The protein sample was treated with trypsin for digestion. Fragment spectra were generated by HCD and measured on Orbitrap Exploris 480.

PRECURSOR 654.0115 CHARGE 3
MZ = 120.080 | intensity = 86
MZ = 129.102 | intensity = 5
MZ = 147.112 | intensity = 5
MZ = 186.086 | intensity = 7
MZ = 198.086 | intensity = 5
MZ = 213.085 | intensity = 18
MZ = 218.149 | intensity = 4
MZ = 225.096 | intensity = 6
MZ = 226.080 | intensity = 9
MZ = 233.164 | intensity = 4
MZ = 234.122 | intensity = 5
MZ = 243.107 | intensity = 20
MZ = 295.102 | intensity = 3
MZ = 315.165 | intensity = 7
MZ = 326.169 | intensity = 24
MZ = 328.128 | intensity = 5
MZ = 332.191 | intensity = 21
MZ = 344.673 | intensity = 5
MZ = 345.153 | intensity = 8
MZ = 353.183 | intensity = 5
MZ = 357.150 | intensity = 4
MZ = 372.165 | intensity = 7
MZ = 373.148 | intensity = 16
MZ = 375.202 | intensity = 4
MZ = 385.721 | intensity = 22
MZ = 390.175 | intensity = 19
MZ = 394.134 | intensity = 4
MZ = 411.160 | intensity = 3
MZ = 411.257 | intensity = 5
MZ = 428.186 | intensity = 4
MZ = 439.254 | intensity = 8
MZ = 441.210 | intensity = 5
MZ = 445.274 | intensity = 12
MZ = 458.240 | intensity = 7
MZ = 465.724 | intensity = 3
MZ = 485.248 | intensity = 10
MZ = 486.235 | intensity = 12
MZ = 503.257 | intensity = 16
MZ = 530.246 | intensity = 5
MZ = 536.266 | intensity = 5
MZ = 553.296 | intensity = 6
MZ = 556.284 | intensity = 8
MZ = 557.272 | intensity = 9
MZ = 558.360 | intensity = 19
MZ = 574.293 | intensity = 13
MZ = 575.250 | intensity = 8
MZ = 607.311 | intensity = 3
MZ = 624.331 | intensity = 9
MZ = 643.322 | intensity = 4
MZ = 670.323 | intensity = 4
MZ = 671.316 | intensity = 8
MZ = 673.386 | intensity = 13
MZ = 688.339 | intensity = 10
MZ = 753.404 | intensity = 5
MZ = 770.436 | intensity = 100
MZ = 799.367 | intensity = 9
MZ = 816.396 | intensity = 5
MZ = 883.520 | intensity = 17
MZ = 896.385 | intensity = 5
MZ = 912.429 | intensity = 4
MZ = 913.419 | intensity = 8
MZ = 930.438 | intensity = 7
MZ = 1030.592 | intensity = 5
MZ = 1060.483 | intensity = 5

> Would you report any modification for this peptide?
Yes. Modification(s): deamidation on N12.

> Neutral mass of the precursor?
Applying (m/z − 1.00728) × 3 yields 1959.013 Da.

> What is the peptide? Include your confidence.
QNFLANQNFLPN(deam)LLNAK, probability 99%

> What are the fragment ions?
mz,ion
120.080,imm. F
129.102,y1-H2O
147.112,y1
186.086,int. AN
213.085,int. PN(deam)
218.149,y2
225.096,b2-H2O
226.080,b2-NH3
243.107,b2
315.165,y3-NH3
326.169,int. LPN(deam)
332.191,y3
357.150,int. NQN
372.165,b3-H2O
373.148,b3-NH3
375.202,int. NFL
385.721,y7++
390.175,b3
428.186,int. ANQN
439.254,int. LPN(deam)L
445.274,y4
485.248,b4-H2O
486.235,b4-NH3
503.257,b4
553.296,int. PN(deam)LLN
556.284,b5-H2O
557.272,b5-NH3
558.360,y5
574.293,b5
624.331,int. PN(deam)LLNA
670.323,b6-H2O
671.316,b6-NH3
673.386,y6
688.339,b6
753.404,y7-NH3
770.436,y7
799.367,b7-NH3
816.396,b7
883.520,y8
912.429,b8-H2O
913.419,b8-NH3
930.438,b8
1030.592,y9
1060.483,b9-NH3

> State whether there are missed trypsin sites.
No.